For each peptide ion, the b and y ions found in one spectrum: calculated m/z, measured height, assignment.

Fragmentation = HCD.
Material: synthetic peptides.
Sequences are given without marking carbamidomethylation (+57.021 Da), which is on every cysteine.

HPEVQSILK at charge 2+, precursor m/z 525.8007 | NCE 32
147.113 (44)[y1] 235.119 (45)[b2] 260.197 (38)[y2] 296.148 (4)[b5(2+)] 339.664 (6)[b6(2+)] 364.162 (2)[b3] 373.281 (3)[y3] 457.271 (100)[y8(2+)]
460.313 (9)[y4] 463.230 (4)[b4] 588.372 (8)[y5] 591.289 (9)[b5] 678.321 (26)[b6] 687.440 (25)[y6] 791.405 (20)[b7] 816.483 (28)[y7]
904.489 (13)[b8] 913.535 (92)[y8]

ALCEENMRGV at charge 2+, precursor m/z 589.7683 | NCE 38
118.086 (2)[y1] 175.108 (3)[y2] 185.128 (18)[b2] 331.209 (15)[y3] 345.159 (6)[b3] 462.249 (16)[y4] 531.229 (4)[b9(2+)] 576.292 (41)[y5]
705.335 (72)[y6] 717.287 (3)[b6] 834.377 (77)[y7] 994.408 (100)[y8]

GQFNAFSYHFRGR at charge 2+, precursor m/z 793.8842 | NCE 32
175.119 (30)[y1] 186.087 (100)[b2] 232.140 (33)[y2] 333.156 (35)[b3] 461.736 (7)[y7(2+)] 570.789 (19)[y9(2+)] 627.810 (21)[y10(2+)] 672.369 (7)[y5]
701.344 (51)[y11(2+)] 765.373 (7)[y12(2+)] 835.432 (7)[y6] 922.464 (21)[y7] 1069.533 (19)[y8] 1254.613 (7)[y10]

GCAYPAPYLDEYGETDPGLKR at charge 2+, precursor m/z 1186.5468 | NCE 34
175.119 (7)[y1] 218.059 (13)[b2] 289.096 (30)[b3] 452.160 (2)[b4] 570.372 (100)[y5] 620.250 (2)[b6] 685.399 (2)[y6] 786.447 (2)[y7]
876.926 (12)[y15(2+)] 960.971 (5)[y17(2+)] 972.511 (8)[y9] 1042.502 (2)[y18(2+)] 1135.574 (8)[y10] 1264.617 (8)[y11] 1379.644 (8)[y12] 1492.728 (6)[y13]
1752.844 (11)[y15] 1920.934 (6)[y17]

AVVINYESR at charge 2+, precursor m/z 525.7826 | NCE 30
171.113 (65)[b2] 175.119 (4)[y1] 262.151 (11)[y2] 270.181 (44)[b3] 334.654 (2)[y5(2+)] 383.265 (3)[b4] 391.194 (14)[y3] 440.730 (4)[y7(2+)]
554.257 (22)[y4] 660.372 (2)[b6] 668.300 (100)[y5] 781.384 (93)[y6] 880.452 (84)[y7]

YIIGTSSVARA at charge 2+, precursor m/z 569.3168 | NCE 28
246.156 (2)[y2] 277.155 (87)[b2] 317.193 (4)[y3] 346.190 (2)[y7(2+)] 390.239 (7)[b3] 416.262 (3)[y4] 431.243 (16)[y9(2+)] 447.260 (3)[b4]
487.785 (2)[y10(2+)] 503.294 (10)[y5] 548.308 (2)[b5] 590.326 (18)[y6] 691.373 (15)[y7] 748.395 (75)[y8] 861.479 (100)[y9] 974.563 (3)[y10]

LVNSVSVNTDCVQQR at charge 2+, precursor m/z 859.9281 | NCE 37
175.119 (17)[y1] 213.160 (41)[b2] 303.178 (9)[y2] 327.203 (18)[b3] 414.235 (12)[b4] 431.236 (13)[y3] 530.305 (7)[y4] 600.335 (2)[b6]
690.335 (58)[y5] 805.362 (14)[y6] 906.410 (18)[y7] 1020.453 (51)[y8] 1119.521 (22)[y9] 1189.552 (13)[b11] 1206.553 (100)[y10] 1288.620 (2)[b12]
1305.622 (14)[y11] 1392.654 (10)[y12] 1506.697 (10)[y13]

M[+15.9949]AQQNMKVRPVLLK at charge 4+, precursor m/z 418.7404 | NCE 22
147.113 (24)[y1] 219.080 (14)[b2] 412.789 (19)[y7(2+)] 442.608 (24)[y11(3+)] 476.837 (14)[y8(2+)] 485.294 (67)[y12(3+)] 508.973 (100)[y13(3+)] 542.357 (5)[y9(2+)]
599.379 (10)[y10(2+)] 650.337 (10)[b11(2+)] 663.408 (10)[y11(2+)] 706.879 (19)[b12(2+)]

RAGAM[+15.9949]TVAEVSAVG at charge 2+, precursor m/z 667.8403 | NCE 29
175.108 (32)[y2] 246.145 (5)[y3] 333.177 (4)[y4] 352.181 (27)[b7(2+)] 356.204 (1)[b4] 387.700 (42)[b8(2+)] 452.221 (100)[b9(2+)] 501.755 (53)[b10(2+)]
503.239 (4)[b5] 545.271 (38)[b11(2+)] 580.790 (7)[b12(2+)] 604.287 (8)[b6] 630.324 (3)[b13(2+)] 703.356 (50)[b7] 774.393 (47)[b8] 903.435 (92)[b9]
1002.504 (23)[b10] 1089.536 (12)[b11] 1160.573 (72)[b12]

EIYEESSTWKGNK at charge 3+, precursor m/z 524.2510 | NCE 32
147.113 (23)[y1] 243.134 (24)[b2] 261.156 (8)[y2] 318.177 (48)[y3] 367.203 (11)[y6(2+)] 410.719 (17)[y7(2+)] 446.272 (28)[y4] 454.235 (64)[y8(2+)]
518.757 (91)[y9(2+)] 583.278 (95)[y10(2+)] 632.352 (39)[y5] 655.799 (11)[b11(2+)] 664.810 (100)[y11(2+)] 733.399 (32)[y6] 820.431 (36)[y7] 907.463 (63)[y8]
1036.506 (47)[y9] 1165.548 (9)[y10]

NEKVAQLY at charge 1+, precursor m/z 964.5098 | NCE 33
182.081 (4)[y1] 244.093 (32)[b2] 295.165 (4)[y2] 372.188 (37)[b3] 423.224 (2)[y3] 471.256 (100)[b4] 494.261 (2)[y4] 542.293 (47)[b5]
593.329 (1)[y5] 670.352 (25)[b6] 721.424 (12)[y6] 783.436 (26)[b7] 850.467 (2)[y7]

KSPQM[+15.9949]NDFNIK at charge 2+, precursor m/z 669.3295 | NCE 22
147.113 (14)[y1] 216.134 (8)[b2] 260.197 (6)[y2] 374.240 (2)[y3] 521.308 (18)[y4] 539.735 (4)[b9(2+)] 561.766 (100)[y9(2+)] 596.277 (9)[b10(2+)]
605.282 (58)[y10(2+)] 636.335 (3)[y5] 750.378 (2)[y6] 817.351 (15)[b7] 897.413 (3)[y7] 964.419 (3)[b8] 1078.462 (8)[b9] 1122.525 (13)[y9]
1191.546 (11)[b10] 1209.557 (12)[y10]

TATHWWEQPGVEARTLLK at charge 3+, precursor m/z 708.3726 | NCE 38
147.113 (37)[y1] 173.092 (15)[b2] 187.144 (2)[y3(2+)] 260.197 (14)[y2] 274.140 (2)[b3] 351.237 (3)[y6(2+)] 373.281 (2)[y3] 411.199 (39)[b4]
456.704 (4)[b7(2+)] 465.293 (2)[y8(2+)] 474.329 (3)[y4] 493.803 (2)[y9(2+)] 542.330 (23)[y10(2+)] 597.278 (42)[b5] 630.430 (5)[y5] 701.467 (34)[y6]
747.344 (2)[b13(2+)] 783.357 (42)[b6] 830.509 (48)[y7] 912.400 (27)[b7] 929.578 (16)[y8] 986.599 (45)[y9] 1040.458 (11)[b8] 1083.652 (100)[y10]
1211.711 (5)[y11] 1340.753 (5)[y12] 1526.833 (2)[y13]

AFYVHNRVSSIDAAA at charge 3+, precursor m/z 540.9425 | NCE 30
161.092 (11)[y2] 219.113 (5)[b2] 382.176 (11)[b3] 444.727 (2)[b7(2+)] 481.245 (2)[b4] 494.262 (2)[b8(2+)] 537.778 (5)[b9(2+)] 581.294 (12)[b10(2+)]
618.303 (3)[b5] 637.836 (5)[b11(2+)] 695.349 (100)[b12(2+)] 730.868 (58)[b13(2+)] 732.346 (1)[b6] 766.386 (10)[b14(2+)] 888.448 (1)[b7] 987.516 (1)[b8]